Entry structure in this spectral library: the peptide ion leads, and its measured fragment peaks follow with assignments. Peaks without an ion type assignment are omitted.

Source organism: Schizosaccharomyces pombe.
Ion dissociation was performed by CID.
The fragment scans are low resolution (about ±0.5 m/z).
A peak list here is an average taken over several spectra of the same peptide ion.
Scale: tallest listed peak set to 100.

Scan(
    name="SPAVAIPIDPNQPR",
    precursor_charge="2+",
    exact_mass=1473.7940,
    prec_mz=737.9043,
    x=np.array([355.3, 408.3, 426.3, 511.4, 521.3, 522.4, 539.4, 540.3, 611.4, 612.5, 694.5, 726.3, 728.9, 864.4, 865.5, 936.5, 937.5, 1049.5, 1050.7, 1120.6, 1121.5, 1203.5]),
    RelativeIntensity=np.array([2, 4, 9, 6, 13, 1, 34, 3, 11, 3, 2, 7, 7, 4, 1, 100, 23, 9, 3, 9, 3, 3]),
    ann=["b_4", "b_5-18", "b_5", "a_6", "b_6-18", "b_6-18 iso1", "b_6", "b_6 iso1", "y_5", "y_5 iso1", "y_13^2", "y_6", "precursor-18^2", "b_9", "b_9 iso1", "y_8", "y_8 iso1", "y_9", "y_9 iso1", "y_10", "y_10 iso1", "b_12"]
)
Confidence: very high, 99%

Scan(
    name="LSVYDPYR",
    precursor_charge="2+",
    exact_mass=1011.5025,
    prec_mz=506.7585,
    x=np.array([201.2, 282.2, 300.1, 406.7, 435.2, 436.2, 463.3, 497.6, 550.3, 551.4, 578.4, 713.3, 714.3, 812.4, 813.4, 899.5, 900.6]),
    RelativeIntensity=np.array([12, 26, 6, 19, 48, 7, 15, 80, 52, 9, 13, 100, 22, 74, 17, 12, 5]),
    ann=["b_2", "b_3-18", "b_3", "y_6^2", "y_3", "y_3 iso1", "b_4", "precursor-18^2", "y_4", "y_4 iso1", "b_5", "y_5", "y_5 iso1", "y_6", "y_6 iso1", "y_7", "y_7 iso1"]
)
Confidence: very high, 99%